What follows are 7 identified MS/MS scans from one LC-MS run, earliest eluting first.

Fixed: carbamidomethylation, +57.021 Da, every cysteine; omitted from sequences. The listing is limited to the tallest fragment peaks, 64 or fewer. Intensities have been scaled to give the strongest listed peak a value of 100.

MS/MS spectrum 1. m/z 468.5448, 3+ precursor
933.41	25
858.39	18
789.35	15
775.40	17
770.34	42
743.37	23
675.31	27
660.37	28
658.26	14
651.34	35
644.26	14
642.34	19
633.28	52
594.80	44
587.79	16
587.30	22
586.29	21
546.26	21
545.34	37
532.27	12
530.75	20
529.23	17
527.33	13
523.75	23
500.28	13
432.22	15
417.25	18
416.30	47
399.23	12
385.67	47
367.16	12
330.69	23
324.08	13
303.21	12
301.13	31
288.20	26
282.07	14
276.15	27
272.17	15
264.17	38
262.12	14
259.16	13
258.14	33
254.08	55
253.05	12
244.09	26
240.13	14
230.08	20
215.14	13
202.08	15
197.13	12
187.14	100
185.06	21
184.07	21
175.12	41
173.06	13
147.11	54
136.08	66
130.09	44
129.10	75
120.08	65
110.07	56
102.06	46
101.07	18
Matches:
1. NDGALYHNNEEK (high, 99%)
Error: +0.9 ppm
Bonds covered: 7 of 11
Organism: Homo sapiens
Observed mass: 1402.613 Da
Annotated peaks: 147.11 y1+, 276.15 y2+, 633.28 y5+, 770.34 y6+, 385.67 y6++, 933.41 y7+, 523.75 y8++, 230.08 b2+, 129.10 y1-H2O+, 130.09 y1-NH3+, 258.14 y2-H2O+, 202.08 a2+, 244.09 DGA internal, 102.06 imm E, 110.07 imm H, 136.08 imm Y

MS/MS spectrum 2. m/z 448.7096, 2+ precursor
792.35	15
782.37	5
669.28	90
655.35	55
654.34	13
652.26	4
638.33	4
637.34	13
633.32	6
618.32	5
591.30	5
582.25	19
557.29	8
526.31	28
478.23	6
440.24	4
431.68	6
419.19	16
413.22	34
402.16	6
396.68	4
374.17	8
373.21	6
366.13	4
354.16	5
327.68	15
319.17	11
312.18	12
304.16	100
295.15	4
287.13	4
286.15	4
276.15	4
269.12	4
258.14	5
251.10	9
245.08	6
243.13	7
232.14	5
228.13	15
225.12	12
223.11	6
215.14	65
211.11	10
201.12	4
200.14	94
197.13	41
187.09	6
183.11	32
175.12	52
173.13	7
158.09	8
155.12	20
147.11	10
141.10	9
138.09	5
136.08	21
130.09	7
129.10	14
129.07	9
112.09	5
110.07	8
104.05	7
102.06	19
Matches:
1. NLSYDER (high, 99%)
Error: +1.2 ppm
Bonds covered: 6 of 6
Organism: Homo sapiens
Observed mass: 895.405 Da
Annotated peaks: 175.12 y1+, 304.16 y2+, 419.19 y3+, 582.25 y4+, 669.28 y5+, 782.37 y6+, 228.13 b2+, 478.23 b4+, 158.09 y1-NH3+, 286.15 y2-H2O+, 287.13 y2-NH3+, 402.16 y3-NH3+, 652.26 y5-NH3+, 211.11 b2-NH3+, 200.14 a2+, 173.13 LS-CO internal, 183.11 LS-H2O internal, 201.12 LS internal, 223.11 SY-CO internal, 245.08 DE internal, 251.10 SY internal, 366.13 SYD internal, 102.06 imm E, 112.09 imm R-NH3, 136.08 imm Y

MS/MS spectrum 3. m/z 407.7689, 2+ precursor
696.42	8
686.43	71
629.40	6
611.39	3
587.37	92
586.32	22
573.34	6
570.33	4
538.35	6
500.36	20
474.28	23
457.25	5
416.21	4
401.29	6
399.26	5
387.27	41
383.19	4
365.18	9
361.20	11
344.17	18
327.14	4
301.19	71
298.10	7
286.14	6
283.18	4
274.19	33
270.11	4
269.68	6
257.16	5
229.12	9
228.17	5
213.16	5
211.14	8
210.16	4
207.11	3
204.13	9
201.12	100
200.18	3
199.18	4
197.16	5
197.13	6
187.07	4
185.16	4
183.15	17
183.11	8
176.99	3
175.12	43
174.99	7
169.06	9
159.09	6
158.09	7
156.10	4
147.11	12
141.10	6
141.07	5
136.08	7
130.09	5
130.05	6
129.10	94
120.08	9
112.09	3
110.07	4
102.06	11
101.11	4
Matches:
1. KLVRNGK (high, 99%)
Error: +5.9 ppm
Bonds covered: 5 of 6
Organism: Homo sapiens
Observed mass: 813.523 Da
Annotated peaks: 147.11 y1+, 204.13 y2+, 474.28 y4+, 573.34 y5+, 686.43 y6+, 611.39 b5+, 129.10 y1-H2O+, 130.09 y1-NH3+, 457.25 y4-NH3+, 101.11 a1+, 399.26 prec-NH3++, 112.09 imm R-NH3

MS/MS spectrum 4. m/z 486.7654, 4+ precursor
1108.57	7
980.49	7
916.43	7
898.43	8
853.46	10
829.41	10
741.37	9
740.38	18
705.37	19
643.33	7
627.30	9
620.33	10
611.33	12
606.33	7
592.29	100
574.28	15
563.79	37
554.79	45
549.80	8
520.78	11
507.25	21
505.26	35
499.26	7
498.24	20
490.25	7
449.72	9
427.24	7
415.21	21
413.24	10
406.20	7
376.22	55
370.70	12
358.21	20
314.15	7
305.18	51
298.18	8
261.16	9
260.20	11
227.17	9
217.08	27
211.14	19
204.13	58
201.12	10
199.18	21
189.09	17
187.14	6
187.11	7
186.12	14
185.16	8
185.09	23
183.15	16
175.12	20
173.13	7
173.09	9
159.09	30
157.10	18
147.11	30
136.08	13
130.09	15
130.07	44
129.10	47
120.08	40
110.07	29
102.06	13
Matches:
1. LPSPAHHLWSLLSEATGK (high, 99%)
Error: +3.1 ppm
Bonds covered: 12 of 17
Organism: Homo sapiens
Observed mass: 1943.032 Da
Annotated peaks: 147.11 y1+, 204.13 y2+, 305.18 y3+, 376.22 y4+, 505.26 y5+, 592.29 y6+, 705.37 y7+, 211.14 b2+, 298.18 b3+, 740.38 b7+, 370.70 b7++, 427.24 b8++, 563.79 b10++, 620.33 b11++, 129.10 y1-H2O+, 130.09 y1-NH3+, 186.12 y2-H2O+, 187.11 y2-NH3+, 358.21 y4-H2O+, 574.28 y6-H2O+, 1108.57 b10-H2O+, 554.79 b10-H2O++, 611.33 b11-H2O++, 183.15 a2+, 157.10 PS-CO internal, 173.09 AT internal, 173.13 SL-CO internal, 185.09 PS internal, 189.09 SE-CO internal, 199.18 LL-CO internal, 201.12 SL internal, 217.08 SE internal, 227.17 LL internal, 627.30 PSPAHH internal, 102.06 imm E, 110.07 imm H, 159.09 imm W

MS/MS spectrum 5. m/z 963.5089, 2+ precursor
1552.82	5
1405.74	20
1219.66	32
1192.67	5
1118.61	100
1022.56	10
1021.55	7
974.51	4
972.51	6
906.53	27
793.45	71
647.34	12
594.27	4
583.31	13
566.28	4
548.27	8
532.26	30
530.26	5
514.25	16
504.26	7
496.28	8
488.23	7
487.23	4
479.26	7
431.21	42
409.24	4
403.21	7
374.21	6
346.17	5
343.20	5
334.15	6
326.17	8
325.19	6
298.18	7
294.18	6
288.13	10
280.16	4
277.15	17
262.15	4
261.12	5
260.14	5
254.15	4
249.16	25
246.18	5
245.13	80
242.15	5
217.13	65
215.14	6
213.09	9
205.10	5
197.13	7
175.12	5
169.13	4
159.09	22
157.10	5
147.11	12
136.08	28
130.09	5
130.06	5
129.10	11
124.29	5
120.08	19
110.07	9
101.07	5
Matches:
1. IYPFWTPDIPLSSYVK (high, 99%)
Error: +3.0 ppm
Bonds covered: 12 of 15
Organism: Homo sapiens
Observed mass: 1925.003 Da
Annotated peaks: 147.11 y1+, 246.18 y2+, 496.28 y4+, 583.31 y5+, 793.45 y7+, 906.53 y8+, 1021.55 y9+, 1118.61 y10+, 1219.66 y11+, 1405.74 y12+, 277.15 b2+, 374.21 b3+, 129.10 y1-H2O+, 130.09 y1-NH3+, 566.28 y5-NH3+, 249.16 a2+, 213.09 PD internal, 217.13 PF-CO internal, 245.13 PF internal, 260.14 WT-CO internal, 261.12 YP internal, 280.16 PLS-H2O internal, 288.13 WT internal, 298.18 PLS internal, 326.17 PDI internal, 334.15 FW internal, 431.21 PFW internal, 532.26 PFWT internal, 548.27 PLSSY internal, 647.34 PLSSYV internal, 120.08 imm F, 136.08 imm Y, 159.09 imm W

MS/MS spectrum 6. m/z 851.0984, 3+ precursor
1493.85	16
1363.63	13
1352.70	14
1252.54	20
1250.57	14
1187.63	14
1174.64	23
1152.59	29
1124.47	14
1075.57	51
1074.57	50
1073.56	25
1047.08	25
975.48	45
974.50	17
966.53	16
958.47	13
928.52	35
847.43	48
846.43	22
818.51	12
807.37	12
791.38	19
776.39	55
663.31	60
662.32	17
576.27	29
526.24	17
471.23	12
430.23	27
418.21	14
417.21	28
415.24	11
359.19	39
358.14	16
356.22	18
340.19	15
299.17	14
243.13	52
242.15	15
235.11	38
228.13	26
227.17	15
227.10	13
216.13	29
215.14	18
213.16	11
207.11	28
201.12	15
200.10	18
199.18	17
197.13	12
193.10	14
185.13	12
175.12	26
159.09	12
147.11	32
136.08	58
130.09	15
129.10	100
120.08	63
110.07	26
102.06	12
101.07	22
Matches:
1. DESKPPFSYAQLIVQAISSAQDR at M+1 (fairly high, 90%)
Bonds covered: 11 of 22
Observed mass: 2550.273 Da (M+1 peak)
Annotated peaks: 175.12 y1+, 418.21 y3+, 576.27 y5+, 663.31 y6+, 776.39 y7+, 847.43 y8+, 975.48 y9+, 1074.57 y10+, 1187.63 y11+, 526.24 b9++, 1250.57 b11+, 1363.63 b12+, 471.23 y4-H2O+, 958.47 y9-NH3+, 299.17 VQA internal, 359.19 AISS internal, 101.07 imm Q, 102.06 imm E, 120.08 imm F, 136.08 imm Y, 1075.57 y10+ M+1

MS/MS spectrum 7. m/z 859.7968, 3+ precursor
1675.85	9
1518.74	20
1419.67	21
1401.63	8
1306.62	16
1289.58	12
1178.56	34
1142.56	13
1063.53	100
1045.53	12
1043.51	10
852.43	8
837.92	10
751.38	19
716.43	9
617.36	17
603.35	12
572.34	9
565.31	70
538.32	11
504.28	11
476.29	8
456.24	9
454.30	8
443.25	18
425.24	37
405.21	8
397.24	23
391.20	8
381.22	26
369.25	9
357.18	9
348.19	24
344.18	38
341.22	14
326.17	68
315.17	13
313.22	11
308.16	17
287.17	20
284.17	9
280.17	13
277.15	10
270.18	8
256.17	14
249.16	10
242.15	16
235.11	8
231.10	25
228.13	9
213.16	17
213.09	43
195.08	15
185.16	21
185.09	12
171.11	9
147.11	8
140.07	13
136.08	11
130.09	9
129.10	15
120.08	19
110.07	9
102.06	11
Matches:
1. ETLVLYALGVVLQDPNTWPSPHK (high, 99%)
Error: +1.8 ppm
Bonds covered: 15 of 22
Organism: Homo sapiens
Observed mass: 2576.369 Da
Annotated peaks: 147.11 y1+, 284.17 y2+, 381.22 y3+, 565.31 y5+, 751.38 y6+, 852.43 y7+, 1063.53 y9+, 1178.56 y10+, 1306.62 y11+, 1419.67 y12+, 1518.74 y13+, 837.92 y15++, 231.10 b2+, 344.18 b3+, 443.25 b4+, 129.10 y1-H2O+, 130.09 y1-NH3+, 1045.53 y9-H2O+, 1289.58 y11-NH3+, 213.09 b2-H2O+, 326.17 b3-H2O+, 425.24 b4-H2O+, 538.32 b5-H2O+, 102.06 a1+, 171.11 LG internal, 185.09 PS internal, 185.16 LV-CO internal, 213.16 LV internal, 235.11 YA internal, 242.15 LQ internal, 249.16 LY-CO internal, 256.17 GVV internal, 270.18 LGV internal, 277.15 LY internal, 341.22 VLQ internal, 348.19 LYA internal, 357.18 LQD internal, 369.25 LGVV internal, 405.21 YALG internal, 456.24 VLQD internal, 110.07 imm H, 136.08 imm Y

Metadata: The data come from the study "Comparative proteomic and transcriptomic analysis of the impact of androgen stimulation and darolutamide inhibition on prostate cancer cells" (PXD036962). Sampled organism(s): Homo sapiens. Androgen-sensitive VCaP prostate cancer cells were stimulated with the synthetic androgen R1881 and treated with the AR antagonist darolutamide, and profiled by label-free proteomics at two time points. The study compares protein responses with transcript responses to androgen stimulation and AR inhibition. VCaP cells lysed in 5% SDS, trypsin digestion (S-trap), high-pH reverse phase fractionation into 6 fractions, 2 h nanoLC-MS/MS on Q Exactive Plus, label-free quantification with MaxQuant. Conditions of this sample: strain: VCaP; material: prostate cancer cell line. The protease here was trypsin. Run on Q Exactive Plus, fragmented with HCD.